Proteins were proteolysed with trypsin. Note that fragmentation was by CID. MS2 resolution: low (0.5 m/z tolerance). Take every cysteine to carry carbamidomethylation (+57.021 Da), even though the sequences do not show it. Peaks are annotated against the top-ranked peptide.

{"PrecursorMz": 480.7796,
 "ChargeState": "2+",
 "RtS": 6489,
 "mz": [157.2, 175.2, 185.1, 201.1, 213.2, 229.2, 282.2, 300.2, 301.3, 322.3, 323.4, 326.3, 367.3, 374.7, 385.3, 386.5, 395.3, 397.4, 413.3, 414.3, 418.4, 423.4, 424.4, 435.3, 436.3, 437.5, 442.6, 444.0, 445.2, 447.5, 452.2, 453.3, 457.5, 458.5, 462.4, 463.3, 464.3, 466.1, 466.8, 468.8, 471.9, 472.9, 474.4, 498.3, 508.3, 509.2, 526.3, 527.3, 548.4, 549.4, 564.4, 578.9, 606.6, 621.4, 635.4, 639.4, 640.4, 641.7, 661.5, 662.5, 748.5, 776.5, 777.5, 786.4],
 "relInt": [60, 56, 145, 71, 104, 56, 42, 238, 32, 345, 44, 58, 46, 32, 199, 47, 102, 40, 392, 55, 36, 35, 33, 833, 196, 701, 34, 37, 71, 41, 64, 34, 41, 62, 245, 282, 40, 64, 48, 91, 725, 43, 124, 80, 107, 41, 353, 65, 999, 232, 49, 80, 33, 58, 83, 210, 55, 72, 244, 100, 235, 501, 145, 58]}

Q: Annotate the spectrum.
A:
175.2: y1 +R
322.3: y2 +F
435.3: y3 +L
548.4: y4 +L
661.5: y5 +L
776.5: y6 +D
437.5: y7²⁺ +P
185.1: b2 +SP
300.2: b3 +D
413.3: b4 +L
526.3: b5 +L
639.4: b6 +L
786.4: b7 +F
418.4: y3-NH3
282.2: b3-H2O
395.3: b4-H2O
508.3: b5-H2O
621.4: b6-H2O
498.3: a5
471.9: parent-H2O²⁺
414.3: b4 iso1
436.3: y3 iso1
509.2: b5-H2O iso1
527.3: b5 iso1
549.4: y4 iso1
640.4: b6 iso1
662.5: y5 iso1
777.5: y6 iso1

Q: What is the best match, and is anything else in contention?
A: SPDLLLFR
Certainty: firm

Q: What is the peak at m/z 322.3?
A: The ion observed at m/z 322.3 is y2. It represents the last 2 residues (FR), charge 1+.

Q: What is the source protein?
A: Vacuolar protein sorting-associated protein 13A (A0A8W8JIM8), residues 1339 to 1346; the same sequence is also encoded elsewhere (other genes: 4).

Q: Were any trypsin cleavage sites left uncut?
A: No missed cleavages.